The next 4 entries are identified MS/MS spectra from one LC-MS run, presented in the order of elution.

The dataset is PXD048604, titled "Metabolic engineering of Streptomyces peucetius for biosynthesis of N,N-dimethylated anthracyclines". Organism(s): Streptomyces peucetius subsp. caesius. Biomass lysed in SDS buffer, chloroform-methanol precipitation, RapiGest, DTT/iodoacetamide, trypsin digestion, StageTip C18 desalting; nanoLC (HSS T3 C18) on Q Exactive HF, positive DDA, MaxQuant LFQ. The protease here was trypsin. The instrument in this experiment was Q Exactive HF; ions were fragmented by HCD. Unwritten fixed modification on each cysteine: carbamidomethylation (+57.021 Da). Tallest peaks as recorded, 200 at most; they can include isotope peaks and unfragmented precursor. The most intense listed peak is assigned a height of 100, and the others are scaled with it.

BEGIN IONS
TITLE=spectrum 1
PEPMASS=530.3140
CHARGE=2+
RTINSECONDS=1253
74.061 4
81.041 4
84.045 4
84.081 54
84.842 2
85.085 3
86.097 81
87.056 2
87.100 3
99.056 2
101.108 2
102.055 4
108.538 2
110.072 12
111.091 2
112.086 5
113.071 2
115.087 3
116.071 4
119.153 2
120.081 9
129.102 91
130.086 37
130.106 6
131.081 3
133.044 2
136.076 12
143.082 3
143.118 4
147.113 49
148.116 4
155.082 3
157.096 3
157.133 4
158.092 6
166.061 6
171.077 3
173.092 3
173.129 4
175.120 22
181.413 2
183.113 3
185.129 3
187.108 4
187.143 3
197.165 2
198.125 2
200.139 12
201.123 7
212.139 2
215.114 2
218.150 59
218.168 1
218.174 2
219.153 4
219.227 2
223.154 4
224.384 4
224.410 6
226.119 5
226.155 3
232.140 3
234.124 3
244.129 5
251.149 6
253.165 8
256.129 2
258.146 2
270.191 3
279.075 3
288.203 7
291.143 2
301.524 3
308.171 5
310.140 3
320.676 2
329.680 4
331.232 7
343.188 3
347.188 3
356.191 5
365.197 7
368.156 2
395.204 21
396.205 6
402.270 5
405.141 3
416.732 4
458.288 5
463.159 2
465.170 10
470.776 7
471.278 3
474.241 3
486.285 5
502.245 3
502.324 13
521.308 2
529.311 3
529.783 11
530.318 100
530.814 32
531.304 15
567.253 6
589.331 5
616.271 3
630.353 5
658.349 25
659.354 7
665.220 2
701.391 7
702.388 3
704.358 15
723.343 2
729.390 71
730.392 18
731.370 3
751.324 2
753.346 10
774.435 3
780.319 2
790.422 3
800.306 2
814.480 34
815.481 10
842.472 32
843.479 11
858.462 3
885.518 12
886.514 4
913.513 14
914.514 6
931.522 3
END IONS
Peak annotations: 147.113 = y1, 218.150 = y2, 331.232 = y3, 402.270 = y4, 790.422 = y8, 270.191 = b2, 658.349 = b6, 329.680 = b6++, 729.390 = b7, 365.197 = b7++, 842.472 = b8, 913.513 = b9, 129.102 = y1-H2O, 130.086 = y1-NH3, 200.139 = y2-H2O, 201.123 = y2-NH3, 308.171 = y6-NH3++, 701.391 = y7-H2O, 253.165 = b2-NH3, 320.676 = b6-H2O++, 356.191 = b7-H2O++, 630.353 = a6, 814.480 = a8, 885.518 = a9, 521.308 = p-H2O++, 157.133 = int. AI-CO, 185.129 = int. AI, 74.061 = imm T, 84.045 = imm E-H2O, 84.081 = imm K-NH3, 86.097 = imm L/I, 101.108 = imm K, 102.055 = imm E, 112.086 = imm R-NH3, 85.085 = imm K-NH3 isotope, 87.100 = imm L/I isotope, 130.106 = y1-H2O isotope, 148.116 = y1 isotope, 219.153 = y2 isotope, 659.354 = b6 isotope, 702.388 = y7-H2O isotope, 730.392 = b7 isotope, 815.481 = a8 isotope, 843.479 = b8 isotope, 886.514 = a9 isotope, 914.514 = b9 isotope
Putative IDs: {"LRASTEAIAK": 0.98}
Explained intensity: 59% | Organism: Streptomyces peucetius

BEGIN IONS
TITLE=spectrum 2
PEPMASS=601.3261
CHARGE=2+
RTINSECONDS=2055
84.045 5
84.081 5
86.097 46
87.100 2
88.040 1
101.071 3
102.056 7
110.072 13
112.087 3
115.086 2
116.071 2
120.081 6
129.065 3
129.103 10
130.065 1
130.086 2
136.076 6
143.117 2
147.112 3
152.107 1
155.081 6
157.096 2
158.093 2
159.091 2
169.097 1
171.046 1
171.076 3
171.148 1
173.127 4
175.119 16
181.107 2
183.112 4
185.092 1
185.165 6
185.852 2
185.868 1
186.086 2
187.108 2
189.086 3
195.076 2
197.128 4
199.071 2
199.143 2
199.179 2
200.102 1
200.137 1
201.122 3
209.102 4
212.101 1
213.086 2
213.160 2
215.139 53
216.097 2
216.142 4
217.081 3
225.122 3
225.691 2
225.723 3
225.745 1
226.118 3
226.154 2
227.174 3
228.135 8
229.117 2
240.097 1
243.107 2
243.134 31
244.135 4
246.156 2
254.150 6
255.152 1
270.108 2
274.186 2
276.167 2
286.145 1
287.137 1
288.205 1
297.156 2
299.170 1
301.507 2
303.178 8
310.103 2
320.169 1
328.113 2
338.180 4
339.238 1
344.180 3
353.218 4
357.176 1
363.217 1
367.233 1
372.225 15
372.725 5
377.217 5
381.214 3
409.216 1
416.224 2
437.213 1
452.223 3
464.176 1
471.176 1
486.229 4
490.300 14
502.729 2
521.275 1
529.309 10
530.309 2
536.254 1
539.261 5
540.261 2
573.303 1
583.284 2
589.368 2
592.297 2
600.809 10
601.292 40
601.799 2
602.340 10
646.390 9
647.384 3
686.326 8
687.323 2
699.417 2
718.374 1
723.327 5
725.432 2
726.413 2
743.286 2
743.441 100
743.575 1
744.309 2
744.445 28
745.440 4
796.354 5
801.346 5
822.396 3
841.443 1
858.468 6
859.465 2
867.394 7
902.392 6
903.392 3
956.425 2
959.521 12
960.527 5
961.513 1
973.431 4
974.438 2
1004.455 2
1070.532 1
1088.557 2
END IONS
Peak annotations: 175.119 = y1, 276.167 = y2, 377.217 = y3, 490.300 = y4, 589.368 = y5, 646.390 = y6, 743.441 = y7, 372.225 = y7++, 858.468 = y8, 959.521 = y9, 1088.557 = y10, 243.134 = b2, 344.180 = b3, 158.093 = y1-NH3, 725.432 = y7-H2O, 726.413 = y7-NH3, 363.217 = y7-H2O++, 841.443 = y8-NH3, 225.122 = b2-H2O, 215.139 = a2, 129.103 = int. GV-CO, 155.081 = int. PG, 157.096 = int. GV, 185.092 = int. DP-CO, 185.165 = int. VL-CO, 189.086 = int. TD-CO, 199.071 = int. TD-H2O, 213.086 = int. DP, 213.160 = int. VL, 217.081 = int. TD, 254.150 = int. PGV, 270.108 = int. DPG, 367.233 = int. PGVL, 84.045 = imm E-H2O, 86.097 = imm L/I, 88.040 = imm D, 102.056 = imm E, 112.087 = imm R-NH3, 87.100 = imm L/I isotope, 216.142 = a2 isotope, 244.135 = b2 isotope, 255.152 = int. PGV isotope, 372.725 = y7++ isotope, 744.445 = y7 isotope, 859.465 = y8 isotope, 960.527 = y9 isotope
Putative IDs: {"LETDPGVLTTR": 0.99}
Explained intensity: 57% | Organism: Streptomyces peucetius

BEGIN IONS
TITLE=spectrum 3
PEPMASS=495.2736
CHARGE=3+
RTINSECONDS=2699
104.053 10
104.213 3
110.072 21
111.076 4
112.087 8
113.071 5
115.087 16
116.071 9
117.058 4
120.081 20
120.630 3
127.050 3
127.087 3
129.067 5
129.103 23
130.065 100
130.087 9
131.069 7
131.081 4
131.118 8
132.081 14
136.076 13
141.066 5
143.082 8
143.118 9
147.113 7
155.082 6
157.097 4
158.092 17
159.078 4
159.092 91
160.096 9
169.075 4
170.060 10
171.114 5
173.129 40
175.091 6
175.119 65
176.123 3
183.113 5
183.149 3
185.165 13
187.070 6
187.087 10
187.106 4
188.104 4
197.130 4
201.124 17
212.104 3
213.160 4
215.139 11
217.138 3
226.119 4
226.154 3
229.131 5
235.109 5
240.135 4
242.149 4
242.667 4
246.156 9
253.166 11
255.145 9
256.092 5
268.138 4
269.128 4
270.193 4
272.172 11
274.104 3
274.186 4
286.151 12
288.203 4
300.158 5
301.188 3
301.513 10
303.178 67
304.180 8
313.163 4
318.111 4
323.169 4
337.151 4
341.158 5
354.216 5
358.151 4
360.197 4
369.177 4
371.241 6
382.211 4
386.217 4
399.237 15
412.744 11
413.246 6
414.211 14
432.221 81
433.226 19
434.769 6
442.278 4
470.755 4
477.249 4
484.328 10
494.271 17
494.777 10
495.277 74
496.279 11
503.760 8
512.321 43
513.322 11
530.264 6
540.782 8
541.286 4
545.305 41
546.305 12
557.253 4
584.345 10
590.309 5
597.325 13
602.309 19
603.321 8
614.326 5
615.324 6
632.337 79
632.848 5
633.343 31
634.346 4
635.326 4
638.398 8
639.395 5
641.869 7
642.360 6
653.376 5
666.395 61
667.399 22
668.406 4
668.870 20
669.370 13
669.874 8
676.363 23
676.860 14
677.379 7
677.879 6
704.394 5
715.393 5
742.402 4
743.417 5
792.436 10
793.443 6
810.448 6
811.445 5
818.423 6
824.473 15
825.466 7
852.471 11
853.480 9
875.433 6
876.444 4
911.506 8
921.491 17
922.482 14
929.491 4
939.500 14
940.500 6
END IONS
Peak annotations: 175.119 = y1, 246.156 = y2, 303.178 = y3, 432.221 = y4, 545.305 = y5, 632.337 = y6, 818.423 = y7, 875.433 = y8, 270.193 = b2, 399.237 = b3, 512.321 = b4, 666.395 = b6, 852.471 = b7, 939.500 = b8, 158.092 = y1-NH3, 229.131 = y2-NH3, 286.151 = y3-NH3, 414.211 = y4-H2O, 614.326 = y6-H2O, 253.166 = b2-NH3, 127.087 = b2-NH3++, 382.211 = b3-NH3, 921.491 = b8-H2O, 922.482 = b8-NH3, 371.241 = a3, 484.328 = a4, 638.398 = a6, 911.506 = a8, 495.277 = p+++, 742.402 = p++, 129.067 = int. GA, 155.082 = int. PG, 159.078 = int. EG-CO, 173.129 = int. SL-CO, 183.113 = int. SL-H2O, 187.070 = int. EG, 201.124 = int. SL, 300.158 = int. LEG, 112.087 = imm R-NH3, 159.092 = imm W, 160.096 = imm W isotope, 176.123 = y1 isotope, 304.180 = y3 isotope, 433.226 = y4 isotope, 513.322 = b4 isotope, 546.305 = y5 isotope, 633.343 = y6 isotope, 634.346 = y6 2nd isotope, 667.399 = b6 isotope, 668.406 = b6 2nd isotope, 853.480 = b7 isotope, 876.444 = y8 isotope, 940.500 = b8 isotope
Putative IDs: {"LRELPGWSLEGAR": 0.99}
Explained intensity: 55%

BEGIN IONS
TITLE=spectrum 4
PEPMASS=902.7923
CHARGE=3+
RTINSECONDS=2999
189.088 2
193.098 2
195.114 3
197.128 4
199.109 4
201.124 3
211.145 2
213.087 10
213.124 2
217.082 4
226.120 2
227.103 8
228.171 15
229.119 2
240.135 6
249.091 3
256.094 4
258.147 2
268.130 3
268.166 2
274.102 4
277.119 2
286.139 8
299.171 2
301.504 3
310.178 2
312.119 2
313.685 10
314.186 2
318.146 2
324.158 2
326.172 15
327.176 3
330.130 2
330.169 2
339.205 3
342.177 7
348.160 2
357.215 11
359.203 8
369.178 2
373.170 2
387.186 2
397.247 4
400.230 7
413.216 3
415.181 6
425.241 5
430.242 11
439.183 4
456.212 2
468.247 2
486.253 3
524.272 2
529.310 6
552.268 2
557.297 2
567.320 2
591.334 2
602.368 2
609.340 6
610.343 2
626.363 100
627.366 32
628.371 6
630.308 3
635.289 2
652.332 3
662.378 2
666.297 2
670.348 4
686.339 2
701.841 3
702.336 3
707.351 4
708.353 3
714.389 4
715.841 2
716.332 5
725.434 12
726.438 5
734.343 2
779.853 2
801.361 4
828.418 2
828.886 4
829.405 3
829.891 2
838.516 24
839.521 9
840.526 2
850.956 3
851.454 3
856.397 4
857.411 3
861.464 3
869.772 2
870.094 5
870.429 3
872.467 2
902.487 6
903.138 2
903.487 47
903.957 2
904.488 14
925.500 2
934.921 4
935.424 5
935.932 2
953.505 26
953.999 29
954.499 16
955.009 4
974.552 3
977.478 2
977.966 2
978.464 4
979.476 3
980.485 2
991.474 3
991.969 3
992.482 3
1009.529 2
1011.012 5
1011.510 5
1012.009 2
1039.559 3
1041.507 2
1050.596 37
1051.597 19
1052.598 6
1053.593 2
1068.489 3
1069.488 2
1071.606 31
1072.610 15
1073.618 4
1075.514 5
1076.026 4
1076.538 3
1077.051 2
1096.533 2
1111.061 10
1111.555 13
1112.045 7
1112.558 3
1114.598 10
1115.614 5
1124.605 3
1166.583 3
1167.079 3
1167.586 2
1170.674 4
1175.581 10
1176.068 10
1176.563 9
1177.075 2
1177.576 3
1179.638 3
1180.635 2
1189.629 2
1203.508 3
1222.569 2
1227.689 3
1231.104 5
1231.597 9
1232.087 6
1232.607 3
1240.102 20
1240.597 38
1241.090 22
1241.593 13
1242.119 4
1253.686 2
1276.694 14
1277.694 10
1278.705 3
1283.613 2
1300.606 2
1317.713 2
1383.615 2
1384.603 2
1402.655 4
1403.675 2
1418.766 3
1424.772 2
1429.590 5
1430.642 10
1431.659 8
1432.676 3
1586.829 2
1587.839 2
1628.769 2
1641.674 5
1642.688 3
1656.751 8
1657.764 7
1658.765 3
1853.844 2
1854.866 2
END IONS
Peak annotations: 359.203 = y3, 430.242 = y4, 529.310 = y5, 626.363 = y6, 313.685 = y6++, 725.434 = y7, 838.516 = y8, 1050.596 = y10, 1179.638 = y11, 1276.694 = y12, 1586.829 = y14, 953.505 = y16++, 1011.012 = y17++, 1075.514 = y18++, 1111.061 = y19++, 1175.581 = y20++, 1240.102 = y21++, 228.171 = b2, 357.215 = b3, 486.253 = b4, 557.297 = b5, 686.339 = b6, 801.361 = b7, 1283.613 = b10, 1430.642 = b11, 715.841 = b11++, 1656.751 = b13, 828.886 = b13++, 934.921 = b15++, 991.474 = b16++, 342.177 = y3-NH3, 413.216 = y4-NH3, 609.340 = y6-NH3, 1166.583 = y20-H2O++, 1231.104 = y21-H2O++, 1231.597 = y21-NH3++, 211.145 = b2-NH3, 339.205 = b3-H2O, 468.247 = b4-H2O, 1628.769 = a13, 197.128 = int. VP, 199.109 = int. PE-CO, 201.124 = int. DL-CO, 213.087 = int. PD, 227.103 = int. PE, 229.119 = int. DL, 240.135 = int. KE-H2O, 258.147 = int. KE, 268.166 = int. PVA, 312.119 = int. EEA-H2O, 324.158 = int. PEP, 326.172 = int. PDL, 330.130 = int. EEA, 369.178 = int. KEE-H2O, 387.186 = int. KEE, 425.241 = int. PDLV, 439.183 = int. PEPD, 552.268 = int. PEPDL, 630.308 = int. YRYF, 314.186 = y6++ isotope, 327.176 = int. PDL isotope, 610.343 = y6-NH3 isotope, 627.366 = y6 isotope, 628.371 = y6 2nd isotope, 726.438 = y7 isotope, 839.521 = y8 isotope, 840.526 = y8 2nd isotope, 935.424 = b15++ isotope, 935.932 = b15++ 2nd isotope, 953.999 = y16++ isotope, 954.499 = y16++ 2nd isotope, 955.009 = y16++ 3rd isotope, 991.969 = b16++ isotope, 1011.510 = y17++ isotope, 1012.009 = y17++ 2nd isotope, 1051.597 = y10 isotope, 1052.598 = y10 2nd isotope, 1053.593 = y10 3rd isotope, 1111.555 = y19++ isotope, 1167.079 = y20-H2O++ isotope, 1167.586 = y20-H2O++ 2nd isotope, 1180.635 = y11 isotope, 1240.597 = y21++ isotope, 1241.090 = y21++ 2nd isotope, 1241.593 = y21++ 3rd isotope, 1277.694 = y12 isotope, 1278.705 = y12 2nd isotope, 1587.839 = y14 isotope, 1657.764 = b13 isotope, 1658.765 = b13 2nd isotope
Putative IDs: {"VKEEAEDYRYFPEPDLVPVAPSR": 0.99}
Explained intensity: 63% | Organism: Streptomyces peucetius